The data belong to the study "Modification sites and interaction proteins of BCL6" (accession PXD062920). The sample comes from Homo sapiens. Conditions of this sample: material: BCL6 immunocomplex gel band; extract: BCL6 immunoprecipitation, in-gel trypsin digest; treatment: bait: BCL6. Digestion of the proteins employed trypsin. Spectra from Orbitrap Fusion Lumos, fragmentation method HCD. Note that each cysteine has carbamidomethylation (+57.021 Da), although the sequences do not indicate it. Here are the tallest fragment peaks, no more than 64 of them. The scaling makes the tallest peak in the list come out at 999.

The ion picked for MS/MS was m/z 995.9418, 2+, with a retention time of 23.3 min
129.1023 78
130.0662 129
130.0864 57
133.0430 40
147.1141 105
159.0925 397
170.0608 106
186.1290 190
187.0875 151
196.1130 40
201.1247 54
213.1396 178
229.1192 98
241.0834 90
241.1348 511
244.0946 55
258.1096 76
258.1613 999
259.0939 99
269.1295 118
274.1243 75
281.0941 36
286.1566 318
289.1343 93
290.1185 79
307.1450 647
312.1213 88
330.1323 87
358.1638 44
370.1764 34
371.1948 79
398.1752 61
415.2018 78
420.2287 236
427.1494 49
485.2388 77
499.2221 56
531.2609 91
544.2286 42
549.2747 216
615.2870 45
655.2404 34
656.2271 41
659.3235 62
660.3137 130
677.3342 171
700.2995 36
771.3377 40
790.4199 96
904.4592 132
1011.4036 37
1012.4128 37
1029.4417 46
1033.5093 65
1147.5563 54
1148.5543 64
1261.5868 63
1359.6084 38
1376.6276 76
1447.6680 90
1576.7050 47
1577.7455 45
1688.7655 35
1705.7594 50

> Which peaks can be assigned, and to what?
147.1141: y1+ +K, 307.1450: y2+ +C, 420.2287: y3+ +I, 549.2747: y4+ +E, 677.3342: y5+ +Q, 790.4199: y6+ +L, 904.4592: y7+ +N, 1033.5093: y8+ +E, 1147.5563: y9+ +N, 1261.5868: y10+ +N, 1376.6276: y11+ +D, 1447.6680: y12+ +A, 1576.7050: y13+ +E, 1705.7594: y14+ +E, 286.1566: b2+ +WV, 415.2018: b3+ +E, 615.2870: b5+ +EA, 129.1023: y1-H2O+, 130.0864: y1-NH3+, 289.1343: y2-H2O+, 290.1185: y2-NH3+, 531.2609: y4-H2O+, 659.3235: y5-H2O+, 660.3137: y5-NH3+, 1359.6084: y11-NH3+, 258.1613: a2+, 201.1247: internal-VE-CO, 229.1192: internal-VE, 241.0834: internal-EE-H2O, 244.0946: internal-NE, 258.1096: internal-QE, 259.0939: internal-EE, 274.1243: internal-IC, 312.1213: internal-EEA-H2O, 330.1323: internal-EEA, 358.1638: internal-VEE, 371.1948: internal-LQE, 485.2388: internal-ENLQ, 133.0430: imm C(cam), 159.0925: imm W, 1148.5543: y9+ M+1

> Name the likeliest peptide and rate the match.
WVEEADNNENLQEICK [near certain, 99%]